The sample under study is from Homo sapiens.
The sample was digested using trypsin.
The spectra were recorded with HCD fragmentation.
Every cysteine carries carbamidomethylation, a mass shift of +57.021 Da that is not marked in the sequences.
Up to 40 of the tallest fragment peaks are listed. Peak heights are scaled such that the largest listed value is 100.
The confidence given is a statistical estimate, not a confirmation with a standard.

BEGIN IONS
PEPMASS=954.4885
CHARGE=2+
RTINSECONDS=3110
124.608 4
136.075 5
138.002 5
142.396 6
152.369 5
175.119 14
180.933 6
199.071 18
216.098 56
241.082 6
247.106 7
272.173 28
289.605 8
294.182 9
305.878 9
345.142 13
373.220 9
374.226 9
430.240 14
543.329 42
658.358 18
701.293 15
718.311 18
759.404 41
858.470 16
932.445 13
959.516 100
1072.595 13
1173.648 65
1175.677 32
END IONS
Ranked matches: {"NTEYNITITVTDLGTPR": "secure, 99%"}
Modified residues: none; Calculated monoisotopic mass: 1906.9636 Da; From protein: Protocadherin beta-7 (PCDHB7, Q9Y5E2); Observed mass: 1906.962 Da; Order not fixed by the main ion series: N1-T2, Y4-I6
Peak assignments: 959.516: y9, 1173.648: y11, 216.098: b2, 543.329: y5, 759.404: y7, 272.173: y2, 658.358: y6, 199.071: b2-17, 718.311: b6-17, 858.470: y8, 430.240: y4, 175.119: y1, 345.142: b3, 1072.595: y10, 932.445: b8-17, 373.220: y3, 136.075: Imm-Y